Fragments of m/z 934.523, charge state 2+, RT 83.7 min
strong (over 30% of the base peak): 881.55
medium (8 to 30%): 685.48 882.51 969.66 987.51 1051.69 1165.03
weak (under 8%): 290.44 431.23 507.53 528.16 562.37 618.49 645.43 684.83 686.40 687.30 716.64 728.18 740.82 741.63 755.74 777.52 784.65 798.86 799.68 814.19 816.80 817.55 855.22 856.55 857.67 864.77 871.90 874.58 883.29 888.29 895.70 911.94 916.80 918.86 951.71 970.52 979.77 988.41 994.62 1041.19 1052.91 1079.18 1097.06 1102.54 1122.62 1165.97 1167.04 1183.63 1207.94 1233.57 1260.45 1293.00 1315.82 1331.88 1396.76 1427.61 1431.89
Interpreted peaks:
685.48 → y6
881.55 → y8 +PV
994.62 → y9 +I
1051.69 → y10 +G
814.19 → y15²⁺
817.55 → b8
874.58 → b9 +G
987.51 → b10 +I
1183.63 → b12 +PV
856.55 → b9-H2O
969.66 → b10-H2O
857.67 → b9-H2O M+1
882.51 → y8 M+1
970.52 → b10-H2O M+1
988.41 → b10 M+1
Top candidate: IAGTVDFIGIPVPNAVER - 0.90
Modified residues: none | Theoretical neutral mass: 1867.0203 Da | Cleavages seen: 5 of 17 | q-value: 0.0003 | Observed mass: 1867.031 Da | Stretches of unproven order: I1-G3, T4-I8, P11-V12, P13-R18

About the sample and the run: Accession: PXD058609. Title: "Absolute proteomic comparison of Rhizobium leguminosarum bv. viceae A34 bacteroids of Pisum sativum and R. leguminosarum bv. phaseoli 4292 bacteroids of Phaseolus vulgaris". Sample conditions: material: root nodule bacteroids. Protease for the digest: trypsin. The mass spectrometer used was LTQ Orbitrap, with CID as the fragmentation method. Fragments were measured at unit resolution, so match them within 0.5 m/z.